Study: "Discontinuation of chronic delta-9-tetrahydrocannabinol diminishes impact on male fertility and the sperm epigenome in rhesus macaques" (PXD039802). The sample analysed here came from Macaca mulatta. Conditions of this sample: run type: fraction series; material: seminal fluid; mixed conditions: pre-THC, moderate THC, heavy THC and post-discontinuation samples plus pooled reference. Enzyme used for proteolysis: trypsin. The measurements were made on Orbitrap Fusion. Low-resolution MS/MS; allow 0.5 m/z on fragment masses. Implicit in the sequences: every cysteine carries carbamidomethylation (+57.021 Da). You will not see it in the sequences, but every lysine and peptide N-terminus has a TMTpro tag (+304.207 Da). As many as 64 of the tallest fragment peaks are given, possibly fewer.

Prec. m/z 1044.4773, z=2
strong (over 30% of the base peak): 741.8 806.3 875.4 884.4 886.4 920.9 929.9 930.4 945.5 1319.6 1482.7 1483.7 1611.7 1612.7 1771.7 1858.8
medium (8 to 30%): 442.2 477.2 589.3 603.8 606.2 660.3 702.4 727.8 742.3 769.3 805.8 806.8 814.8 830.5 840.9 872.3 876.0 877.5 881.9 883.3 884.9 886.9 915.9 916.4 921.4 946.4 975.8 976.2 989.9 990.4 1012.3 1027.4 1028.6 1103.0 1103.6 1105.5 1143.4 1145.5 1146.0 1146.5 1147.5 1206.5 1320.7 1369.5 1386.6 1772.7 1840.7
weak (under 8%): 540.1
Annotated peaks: y4+ (477.2) | y5+ (606.2) | y6+ (769.3) | y9+ (1143.4) | y11+ (1386.6) | b1+ (442.2) | b2+ (589.3) | b3+ (702.4) | b4+ (830.5) | b5+ (945.5) | b7+ (1206.5) | b7++ (603.8) | b8+ (1319.6) | b8++ (660.3) | b9+ (1482.7) | b9++ (741.8) | b10+ (1611.7) | b10++ (806.3) | b11+ (1771.7) | b11++ (886.4) | b12+ (1858.8) | b12++ (929.9) | y11-NH3+ (1369.5) | b12-H2O+ (1840.7) | b5+ isotope (946.4) | b8+ isotope (1320.7) | b9+ isotope (1483.7) | b10+ isotope (1612.7) | b11+ isotope (1772.7)
Rank 1: HFIQDTCLYECSPN - secure
PTMs: only the fixed ones
Molecular formula: C84[13C]7H135N21[15N]2O29S2
Theoretical neutral mass: 2086.9413 Da
Mass error: -0.6 ppm
Backbone bonds with an ion: 11 of 13
Observed mass: 2086.940 Da
Termini: one end was not made by the enzyme